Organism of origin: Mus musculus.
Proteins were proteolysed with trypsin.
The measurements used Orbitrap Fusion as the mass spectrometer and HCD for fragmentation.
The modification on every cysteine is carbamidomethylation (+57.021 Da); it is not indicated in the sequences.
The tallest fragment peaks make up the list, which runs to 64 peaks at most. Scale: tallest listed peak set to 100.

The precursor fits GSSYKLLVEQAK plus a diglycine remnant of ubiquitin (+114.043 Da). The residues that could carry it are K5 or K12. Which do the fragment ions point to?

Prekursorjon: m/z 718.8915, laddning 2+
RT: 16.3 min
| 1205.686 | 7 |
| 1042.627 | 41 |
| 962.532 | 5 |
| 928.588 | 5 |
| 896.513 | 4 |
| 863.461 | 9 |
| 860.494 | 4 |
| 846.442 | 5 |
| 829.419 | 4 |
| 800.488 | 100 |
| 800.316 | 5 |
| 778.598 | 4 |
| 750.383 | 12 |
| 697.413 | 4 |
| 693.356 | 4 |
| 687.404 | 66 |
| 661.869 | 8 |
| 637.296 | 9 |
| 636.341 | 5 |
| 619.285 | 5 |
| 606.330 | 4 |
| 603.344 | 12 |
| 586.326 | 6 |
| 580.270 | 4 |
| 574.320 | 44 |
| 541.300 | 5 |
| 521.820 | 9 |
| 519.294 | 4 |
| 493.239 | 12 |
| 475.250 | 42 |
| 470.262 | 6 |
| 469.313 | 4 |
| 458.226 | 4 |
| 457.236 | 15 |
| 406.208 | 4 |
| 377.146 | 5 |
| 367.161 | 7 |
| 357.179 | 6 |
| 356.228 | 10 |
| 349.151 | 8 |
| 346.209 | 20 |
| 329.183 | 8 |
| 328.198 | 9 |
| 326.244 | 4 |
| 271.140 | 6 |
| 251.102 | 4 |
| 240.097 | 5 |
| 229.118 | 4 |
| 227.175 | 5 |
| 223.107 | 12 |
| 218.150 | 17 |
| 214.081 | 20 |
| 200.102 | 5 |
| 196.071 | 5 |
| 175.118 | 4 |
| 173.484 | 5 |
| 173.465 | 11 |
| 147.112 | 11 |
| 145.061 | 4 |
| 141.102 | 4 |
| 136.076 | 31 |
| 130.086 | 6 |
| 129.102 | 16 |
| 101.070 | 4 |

Localization to K5 is in line with y5 at 574.320, y6 at 687.404 and y7 at 800.488; localization to K12 is not. The modification is placed on K5, which gives GSSYK(gg)LLVEQAK.

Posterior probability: 99%
Peak labels:
mz,ion
101.070,immonium Q
129.102,y1-H2O
130.086,y1-NH3
136.076,immonium Y
145.061,b2
147.112,y1
200.102,QA internal
214.081,b3-H2O
218.150,y2
223.107,SY-CO internal
227.175,LL internal
229.118,VE internal
251.102,SY internal
326.244,LLV internal
328.198,y3-H2O
329.183,y3-NH3
346.209,y3
356.228,K(gg)L internal
357.179,VEQ internal
377.146,b4-H2O
406.208,YK(gg) internal
457.236,y4-H2O
458.226,y4-NH3
469.313,K(gg)LL internal
470.262,LVEQ internal
475.250,y4
493.239,SYK(gg) internal
519.294,YK(gg)L internal
521.820,y8^2+
574.320,y5
580.270,SSYK(gg) internal
603.344,y9^2+
619.285,b5-H2O
637.296,b5
687.404,y6
750.383,b6
800.488,y7
846.442,b7-NH3
863.461,b7
962.532,b8
1042.627,y8
1205.686,y9